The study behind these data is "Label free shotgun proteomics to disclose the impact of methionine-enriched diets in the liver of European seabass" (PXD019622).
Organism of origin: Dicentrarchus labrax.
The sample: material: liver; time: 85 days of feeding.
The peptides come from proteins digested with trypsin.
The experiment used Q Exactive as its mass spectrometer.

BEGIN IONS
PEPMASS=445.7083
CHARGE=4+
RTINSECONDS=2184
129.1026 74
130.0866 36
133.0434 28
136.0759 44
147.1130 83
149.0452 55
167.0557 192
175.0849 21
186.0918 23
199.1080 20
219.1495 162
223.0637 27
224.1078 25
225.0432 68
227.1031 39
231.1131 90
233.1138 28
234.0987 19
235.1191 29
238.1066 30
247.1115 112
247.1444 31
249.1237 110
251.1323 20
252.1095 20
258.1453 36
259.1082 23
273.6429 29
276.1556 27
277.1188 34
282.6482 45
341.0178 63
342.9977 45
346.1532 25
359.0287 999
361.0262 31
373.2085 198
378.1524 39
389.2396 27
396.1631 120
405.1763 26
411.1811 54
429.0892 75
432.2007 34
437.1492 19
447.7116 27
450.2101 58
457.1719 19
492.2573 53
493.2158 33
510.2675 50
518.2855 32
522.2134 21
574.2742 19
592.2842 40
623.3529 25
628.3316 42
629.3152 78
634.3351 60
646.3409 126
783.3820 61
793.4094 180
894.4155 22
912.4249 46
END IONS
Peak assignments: 373.2085 [y3], 396.1631 [b5], 247.1115 [b6++], 147.1130 [y1], 129.1026 [y1-H2O], 783.3820 [y6], 411.1811 [int. C[Carbamidomethyl]IH], 492.2573 [y4-H2O], 510.2675 [y4], 912.4249 [y7], 592.2842 [b7], 378.1524 [b5-H2O], 130.0866 [y1-NH3], 258.1453 [y2-H2O], 493.2158 [b6], 238.1066 [b6-H2O++], 133.0434 [Imm-C(cam)], 276.1556 [y2], 447.7116 [y7-H2O++], 623.3529 [y5], 894.4155 [y7-H2O], 252.1095 [b3], 234.0987 [b3-H2O], 574.2742 [b7-H2O], 437.1492 [int. FEC[Carbamidomethyl]]
Suggested sequence: GGHGSPVEFEC[Carbamidomethyl]IHPEK [almost certain]
Mods: carbamidomethylation on C11; Monoisotopic mass: 1778.8046 Da; Error: -0.3 ppm; Matched intensity: 29%; Bonds covered: 11 of 15; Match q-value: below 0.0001; Protein's organism: Dicentrarchus labrax; Observed mass: 1778.804 Da; Order taken from the database: G1-H3, G4-S5, E8-F9